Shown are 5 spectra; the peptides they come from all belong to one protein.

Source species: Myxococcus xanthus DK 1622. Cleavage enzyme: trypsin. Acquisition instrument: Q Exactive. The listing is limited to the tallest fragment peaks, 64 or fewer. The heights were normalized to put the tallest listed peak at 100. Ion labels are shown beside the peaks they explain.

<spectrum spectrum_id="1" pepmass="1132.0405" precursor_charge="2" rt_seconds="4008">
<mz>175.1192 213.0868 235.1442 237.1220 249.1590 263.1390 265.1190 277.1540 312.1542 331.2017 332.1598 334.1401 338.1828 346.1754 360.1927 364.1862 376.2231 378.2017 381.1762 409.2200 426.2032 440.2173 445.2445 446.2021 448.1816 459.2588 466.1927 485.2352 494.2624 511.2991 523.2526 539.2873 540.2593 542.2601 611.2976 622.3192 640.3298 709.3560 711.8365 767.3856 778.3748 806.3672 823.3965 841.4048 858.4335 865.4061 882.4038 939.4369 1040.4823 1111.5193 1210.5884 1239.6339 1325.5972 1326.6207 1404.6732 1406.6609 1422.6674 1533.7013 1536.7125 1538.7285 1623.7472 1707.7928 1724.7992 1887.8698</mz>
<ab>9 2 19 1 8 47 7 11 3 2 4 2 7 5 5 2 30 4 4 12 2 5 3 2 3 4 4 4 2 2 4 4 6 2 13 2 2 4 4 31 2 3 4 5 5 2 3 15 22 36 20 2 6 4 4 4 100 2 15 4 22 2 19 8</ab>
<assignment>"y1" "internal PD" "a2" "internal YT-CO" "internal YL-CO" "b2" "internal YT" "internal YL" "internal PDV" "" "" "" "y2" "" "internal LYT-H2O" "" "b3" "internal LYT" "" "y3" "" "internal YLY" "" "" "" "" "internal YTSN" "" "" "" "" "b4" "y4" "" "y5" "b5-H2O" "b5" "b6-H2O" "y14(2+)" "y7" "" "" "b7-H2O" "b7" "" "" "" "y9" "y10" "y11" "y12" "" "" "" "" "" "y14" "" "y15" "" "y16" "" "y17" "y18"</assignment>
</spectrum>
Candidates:
#1 VYLYTSNPDVATGDGVAMAYR (99%)

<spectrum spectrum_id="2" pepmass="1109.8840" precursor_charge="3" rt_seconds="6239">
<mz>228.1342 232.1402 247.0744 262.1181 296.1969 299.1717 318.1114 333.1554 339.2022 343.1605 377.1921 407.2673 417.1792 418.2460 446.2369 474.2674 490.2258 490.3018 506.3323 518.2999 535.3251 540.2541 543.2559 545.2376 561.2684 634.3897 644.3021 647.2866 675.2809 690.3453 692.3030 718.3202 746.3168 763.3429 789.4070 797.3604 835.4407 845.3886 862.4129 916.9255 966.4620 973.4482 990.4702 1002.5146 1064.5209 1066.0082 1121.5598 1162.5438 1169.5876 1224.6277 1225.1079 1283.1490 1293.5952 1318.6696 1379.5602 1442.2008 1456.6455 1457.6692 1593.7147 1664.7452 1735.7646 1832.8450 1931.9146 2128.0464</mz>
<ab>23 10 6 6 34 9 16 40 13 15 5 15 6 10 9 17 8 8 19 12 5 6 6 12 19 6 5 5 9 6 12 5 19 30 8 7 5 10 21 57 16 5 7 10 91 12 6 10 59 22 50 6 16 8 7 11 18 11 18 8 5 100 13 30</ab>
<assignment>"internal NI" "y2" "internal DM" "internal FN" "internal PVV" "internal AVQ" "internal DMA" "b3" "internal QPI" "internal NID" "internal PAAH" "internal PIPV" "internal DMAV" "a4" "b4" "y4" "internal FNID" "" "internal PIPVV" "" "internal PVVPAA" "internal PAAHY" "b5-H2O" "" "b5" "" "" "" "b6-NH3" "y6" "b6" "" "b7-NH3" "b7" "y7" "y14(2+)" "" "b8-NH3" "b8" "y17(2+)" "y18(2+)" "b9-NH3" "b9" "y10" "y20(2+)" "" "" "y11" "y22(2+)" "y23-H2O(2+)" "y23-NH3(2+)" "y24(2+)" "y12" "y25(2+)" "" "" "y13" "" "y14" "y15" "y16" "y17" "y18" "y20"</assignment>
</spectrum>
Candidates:
#1 AFNIDMAVQPIPVVPAAHYMC[+57.0215]GGVVTDLEGR (99%)

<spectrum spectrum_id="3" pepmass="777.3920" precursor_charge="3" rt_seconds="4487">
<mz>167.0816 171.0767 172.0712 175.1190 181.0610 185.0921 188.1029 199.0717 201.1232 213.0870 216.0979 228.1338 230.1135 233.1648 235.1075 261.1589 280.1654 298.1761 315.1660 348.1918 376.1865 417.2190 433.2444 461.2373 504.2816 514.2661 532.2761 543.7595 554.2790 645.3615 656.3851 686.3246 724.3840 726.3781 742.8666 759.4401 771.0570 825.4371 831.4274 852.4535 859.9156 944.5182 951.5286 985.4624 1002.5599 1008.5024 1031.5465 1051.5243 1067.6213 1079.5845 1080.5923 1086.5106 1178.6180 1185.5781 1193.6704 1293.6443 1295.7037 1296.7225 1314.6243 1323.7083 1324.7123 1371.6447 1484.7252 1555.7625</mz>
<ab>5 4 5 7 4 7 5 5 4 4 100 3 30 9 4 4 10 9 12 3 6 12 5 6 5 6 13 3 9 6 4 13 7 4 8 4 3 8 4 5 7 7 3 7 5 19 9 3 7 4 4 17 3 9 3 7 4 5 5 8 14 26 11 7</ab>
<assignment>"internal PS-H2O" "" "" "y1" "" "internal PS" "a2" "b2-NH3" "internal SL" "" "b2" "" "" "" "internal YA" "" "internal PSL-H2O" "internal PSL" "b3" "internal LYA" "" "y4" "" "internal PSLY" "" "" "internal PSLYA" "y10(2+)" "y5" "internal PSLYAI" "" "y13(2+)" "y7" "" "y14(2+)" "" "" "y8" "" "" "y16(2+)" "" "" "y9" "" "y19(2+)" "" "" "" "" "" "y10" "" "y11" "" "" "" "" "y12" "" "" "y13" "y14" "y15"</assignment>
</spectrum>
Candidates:
#1 TNVPSLYAIGEVTC[+57.0215]TGLHGANR (99%)

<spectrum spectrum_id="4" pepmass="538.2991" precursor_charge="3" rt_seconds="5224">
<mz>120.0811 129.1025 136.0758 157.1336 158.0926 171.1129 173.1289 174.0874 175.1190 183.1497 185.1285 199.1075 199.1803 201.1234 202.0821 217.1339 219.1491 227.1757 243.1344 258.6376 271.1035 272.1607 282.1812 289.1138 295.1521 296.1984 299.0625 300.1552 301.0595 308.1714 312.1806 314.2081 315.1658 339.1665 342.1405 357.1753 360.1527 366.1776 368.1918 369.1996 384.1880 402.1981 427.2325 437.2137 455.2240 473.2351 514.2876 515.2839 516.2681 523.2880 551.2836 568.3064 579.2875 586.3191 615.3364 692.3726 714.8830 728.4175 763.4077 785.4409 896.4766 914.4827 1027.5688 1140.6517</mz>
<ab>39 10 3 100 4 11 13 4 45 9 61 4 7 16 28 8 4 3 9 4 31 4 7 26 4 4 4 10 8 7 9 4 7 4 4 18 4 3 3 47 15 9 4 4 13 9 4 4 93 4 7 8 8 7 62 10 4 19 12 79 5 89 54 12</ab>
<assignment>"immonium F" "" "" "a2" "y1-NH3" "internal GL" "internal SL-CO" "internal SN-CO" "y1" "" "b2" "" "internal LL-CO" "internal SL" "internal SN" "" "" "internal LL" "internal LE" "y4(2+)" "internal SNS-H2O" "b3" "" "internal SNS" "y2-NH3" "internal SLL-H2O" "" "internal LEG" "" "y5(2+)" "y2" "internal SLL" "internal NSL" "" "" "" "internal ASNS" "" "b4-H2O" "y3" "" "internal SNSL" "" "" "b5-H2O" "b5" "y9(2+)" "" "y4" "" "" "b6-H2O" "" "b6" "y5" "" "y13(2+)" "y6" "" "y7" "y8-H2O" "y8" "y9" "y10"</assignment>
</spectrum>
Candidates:
#1 LASNSLLEGLVFGHR (99%)

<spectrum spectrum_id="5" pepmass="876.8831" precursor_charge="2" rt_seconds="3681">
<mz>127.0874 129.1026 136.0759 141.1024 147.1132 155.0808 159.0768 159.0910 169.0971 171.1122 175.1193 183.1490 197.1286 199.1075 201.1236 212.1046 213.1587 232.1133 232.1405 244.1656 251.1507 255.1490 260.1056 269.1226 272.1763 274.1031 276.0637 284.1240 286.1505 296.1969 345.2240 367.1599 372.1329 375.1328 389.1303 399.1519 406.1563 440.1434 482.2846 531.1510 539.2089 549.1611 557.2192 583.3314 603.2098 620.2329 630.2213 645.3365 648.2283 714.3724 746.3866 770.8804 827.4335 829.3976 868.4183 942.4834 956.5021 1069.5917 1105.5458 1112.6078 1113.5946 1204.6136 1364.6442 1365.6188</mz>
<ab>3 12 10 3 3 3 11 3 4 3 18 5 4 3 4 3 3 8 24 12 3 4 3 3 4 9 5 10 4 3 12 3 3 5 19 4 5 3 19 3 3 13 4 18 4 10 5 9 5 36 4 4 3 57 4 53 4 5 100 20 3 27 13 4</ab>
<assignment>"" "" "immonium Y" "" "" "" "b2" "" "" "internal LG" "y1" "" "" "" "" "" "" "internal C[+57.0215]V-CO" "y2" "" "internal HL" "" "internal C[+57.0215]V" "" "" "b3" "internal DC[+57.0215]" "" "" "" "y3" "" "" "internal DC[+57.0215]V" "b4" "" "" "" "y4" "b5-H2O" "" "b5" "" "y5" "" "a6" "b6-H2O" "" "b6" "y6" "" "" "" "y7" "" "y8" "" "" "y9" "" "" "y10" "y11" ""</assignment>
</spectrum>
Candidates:
#1 TGDDC[+57.0215]VYLDMTHLGR (90%)

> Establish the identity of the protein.
L-aspartate oxidase (nadB, Q1D3H8).

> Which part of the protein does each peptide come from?
VYLYTSNPDVATGDGVAMAYR (201-221), TGDDCVYLDMTHLGR (295-309), AFNIDMAVQPIPVVPAAHYMCGGVVTDLEGR (325-355), TNVPSLYAIGEVTCTGLHGANR (356-377), LASNSLLEGLVFGHR (378-392).

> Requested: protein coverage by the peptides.
The protein has 529 residues and they cover 104 of them (20%).